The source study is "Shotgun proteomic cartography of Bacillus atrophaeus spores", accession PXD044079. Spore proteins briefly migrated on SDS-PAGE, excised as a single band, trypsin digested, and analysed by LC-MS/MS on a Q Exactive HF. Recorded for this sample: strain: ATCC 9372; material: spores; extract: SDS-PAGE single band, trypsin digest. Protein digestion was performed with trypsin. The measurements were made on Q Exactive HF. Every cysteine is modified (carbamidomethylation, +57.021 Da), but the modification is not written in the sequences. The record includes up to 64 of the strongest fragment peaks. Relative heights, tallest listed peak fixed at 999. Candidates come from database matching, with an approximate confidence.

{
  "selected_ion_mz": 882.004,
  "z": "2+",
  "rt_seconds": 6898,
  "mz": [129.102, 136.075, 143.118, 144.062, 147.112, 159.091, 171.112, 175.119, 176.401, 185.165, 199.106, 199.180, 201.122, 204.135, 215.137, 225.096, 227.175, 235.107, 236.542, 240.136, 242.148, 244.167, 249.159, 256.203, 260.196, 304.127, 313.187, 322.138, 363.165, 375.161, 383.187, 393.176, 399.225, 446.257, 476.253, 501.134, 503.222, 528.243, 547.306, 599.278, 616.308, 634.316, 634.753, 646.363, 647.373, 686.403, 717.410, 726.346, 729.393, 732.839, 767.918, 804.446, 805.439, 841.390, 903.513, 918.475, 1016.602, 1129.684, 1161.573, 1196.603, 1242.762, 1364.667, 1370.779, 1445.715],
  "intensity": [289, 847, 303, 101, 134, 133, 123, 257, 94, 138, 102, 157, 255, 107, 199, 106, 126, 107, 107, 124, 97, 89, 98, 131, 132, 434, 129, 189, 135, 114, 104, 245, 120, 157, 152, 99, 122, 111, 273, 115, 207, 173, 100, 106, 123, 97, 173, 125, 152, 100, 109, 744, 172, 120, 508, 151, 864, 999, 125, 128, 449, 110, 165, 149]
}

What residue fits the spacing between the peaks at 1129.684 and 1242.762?
The gap amounts to 113.078; the matching residue is leucine or isoleucine (L/I) at residue mass 113.084.

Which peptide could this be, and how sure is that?
GTYAQIILVSAVTGEIK [0.99]

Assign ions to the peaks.
147.112 -> y(1), 260.196 -> y(2), 446.257 -> y(4), 547.306 -> y(5), 717.410 -> y(7), 804.446 -> y(8), 903.513 -> y(9), 1016.602 -> y(10), 1129.684 -> y(11), 1242.762 -> y(12), 322.138 -> b(3), 393.176 -> b(4), 634.316 -> b(6), 129.102 -> y(1)-H2O, 304.127 -> b(3)-H2O, 375.161 -> b(4)-H2O, 503.222 -> b(5)-H2O, 616.308 -> b(6)-H2O, 729.393 -> b(7)-H2O, 143.118 -> internal AV-CO, 171.112 -> internal AV, 199.180 -> internal II-CO, 201.122 -> internal VT, 227.175 -> internal II, 235.107 -> internal YA, 242.148 -> internal QI, 313.187 -> internal AQI, 363.165 -> internal YAQ, 136.075 -> immonium Y

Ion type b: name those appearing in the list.
b3, b4 and b6.